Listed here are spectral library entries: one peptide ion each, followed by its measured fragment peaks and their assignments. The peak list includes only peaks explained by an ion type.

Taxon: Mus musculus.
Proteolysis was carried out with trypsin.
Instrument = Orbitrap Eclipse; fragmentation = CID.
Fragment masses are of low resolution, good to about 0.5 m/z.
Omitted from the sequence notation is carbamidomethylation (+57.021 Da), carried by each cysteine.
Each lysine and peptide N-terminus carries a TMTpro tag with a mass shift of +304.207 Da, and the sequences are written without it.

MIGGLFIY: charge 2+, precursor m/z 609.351
295.1 18 y2
549.3 4 b2
600.2 9 precursor-H2O(2+)
776.3 30 b5
923.5 100 b6
1036.5 8 b7
Confidence in the match: confident, 99%

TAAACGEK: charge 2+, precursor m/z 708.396
406.3 47 b1
451.4 73 y1
477.4 38 b2
548.3 76 b3
580.4 13 y2
637.5 64 y3
699.4 100 precursor-H2O(2+)
797.4 92 y4
836.3 20 b6
868.4 95 y5
939.5 72 y6
947.5 11 b7-H2O
965.5 80 b7
1010.5 89 y7
Confidence in the match: confident, 99%